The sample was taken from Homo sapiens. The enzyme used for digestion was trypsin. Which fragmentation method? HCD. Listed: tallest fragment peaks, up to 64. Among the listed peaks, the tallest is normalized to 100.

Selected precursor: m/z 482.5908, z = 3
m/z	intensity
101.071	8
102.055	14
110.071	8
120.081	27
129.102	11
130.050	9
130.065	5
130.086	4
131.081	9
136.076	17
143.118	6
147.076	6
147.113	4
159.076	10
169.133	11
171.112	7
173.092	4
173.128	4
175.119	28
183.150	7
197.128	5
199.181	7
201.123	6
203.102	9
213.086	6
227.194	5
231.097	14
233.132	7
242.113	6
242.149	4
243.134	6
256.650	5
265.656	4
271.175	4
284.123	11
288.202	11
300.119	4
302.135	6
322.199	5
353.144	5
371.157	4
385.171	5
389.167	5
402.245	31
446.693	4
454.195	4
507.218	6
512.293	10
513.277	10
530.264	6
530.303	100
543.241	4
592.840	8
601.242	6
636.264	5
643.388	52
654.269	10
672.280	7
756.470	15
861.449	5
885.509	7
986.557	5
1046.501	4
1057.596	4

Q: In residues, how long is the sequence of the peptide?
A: It contains 13 residues.

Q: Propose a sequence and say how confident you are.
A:
* ASTEATELLQNIR [0.99]

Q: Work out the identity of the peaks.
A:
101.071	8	immonium Q
102.055	14	immonium E
110.071	8	unassigned
120.081	27	unassigned
129.102	11	unassigned
130.050	9	unassigned
130.065	5	unassigned
130.086	4	unassigned
131.081	9	a(2)
136.076	17	unassigned
143.118	6	unassigned
147.076	6	unassigned
147.113	4	unassigned
159.076	10	b(2)
169.133	11	unassigned
171.112	7	unassigned
173.092	4	internal-AT
173.128	4	unassigned
175.119	28	y(1)
183.150	7	unassigned
197.128	5	unassigned
199.181	7	unassigned
201.123	6	unassigned
203.102	9	internal-TE-CO
213.086	6	internal-TE-H2O
227.194	5	unassigned
231.097	14	internal-TE
233.132	7	unassigned
242.113	6	b(3)-H2O
242.149	4	internal-LQ
243.134	6	internal-EL
256.650	5	unassigned
265.656	4	y(4)^2
271.175	4	y(2)-NH3
284.123	11	internal-TEA-H2O
288.202	11	y(2)
300.119	4	unassigned
302.135	6	internal-TEA
322.199	5	y(5)^2
353.144	5	unassigned
371.157	4	b(4)-H2O
385.171	5	unassigned
389.167	5	b(4)
402.245	31	y(3)
446.693	4	unassigned
454.195	4	unassigned
507.218	6	unassigned
512.293	10	y(4)-H2O
513.277	10	y(4)-NH3
530.264	6	unassigned
530.303	100	y(4)
543.241	4	b(6)-H2O
592.840	8	unassigned
601.242	6	unassigned
636.264	5	unassigned
643.388	52	y(5)
654.269	10	unassigned
672.280	7	b(7)-H2O
756.470	15	y(6)
861.449	5	unassigned
885.509	7	y(7)
986.557	5	y(8)
1046.501	4	unassigned
1057.596	4	y(9)

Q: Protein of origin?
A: Citron Rho-interacting kinase (CIT, O14578), residues 651 to 663.

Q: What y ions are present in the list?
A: y1, y2, y3, y4, y5, y6, y7, y8 and y9.

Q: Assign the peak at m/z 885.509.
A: The peak at m/z 885.509 comes from y(7), that is, the last 7 residues (ELLQNIR), charge 1+.